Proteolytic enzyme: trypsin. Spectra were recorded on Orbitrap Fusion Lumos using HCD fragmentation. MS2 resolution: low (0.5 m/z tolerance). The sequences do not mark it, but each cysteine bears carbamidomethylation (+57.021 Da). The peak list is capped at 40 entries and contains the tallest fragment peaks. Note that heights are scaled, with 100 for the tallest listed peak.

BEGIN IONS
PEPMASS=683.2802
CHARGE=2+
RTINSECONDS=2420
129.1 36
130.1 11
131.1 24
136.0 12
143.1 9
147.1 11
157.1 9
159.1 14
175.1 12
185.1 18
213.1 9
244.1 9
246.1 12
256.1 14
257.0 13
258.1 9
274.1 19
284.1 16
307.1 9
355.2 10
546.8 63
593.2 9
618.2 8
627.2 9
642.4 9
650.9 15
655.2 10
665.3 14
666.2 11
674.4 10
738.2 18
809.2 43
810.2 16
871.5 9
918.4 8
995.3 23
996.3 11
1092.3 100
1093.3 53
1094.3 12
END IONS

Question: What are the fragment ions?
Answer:
157.1  y1-H2O
159.1  imm(W)
175.1  y1
246.1  a2
256.1  b2-H2O
274.1  b2
546.8  y8 2+
674.4  p-H2O 2+
738.2  y5
809.2  y6
810.2  y6 isotope
995.3  y7
996.3  y7 isotope
1092.3  y8
1093.3  y8 isotope

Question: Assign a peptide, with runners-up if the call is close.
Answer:
  ICPWACNECR, probability 0.99

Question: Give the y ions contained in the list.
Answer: y1, y5, y6, y7 and y8.

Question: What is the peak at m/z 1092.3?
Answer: What appears at m/z 1092.3 is y8, namely the last 8 residues (PWACNECR), charge 1+.

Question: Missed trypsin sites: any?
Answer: None.

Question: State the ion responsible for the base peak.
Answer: The ion at m/z 1092.3 is y8, corresponding to the last 8 residues (PWACNECR), charge 1+.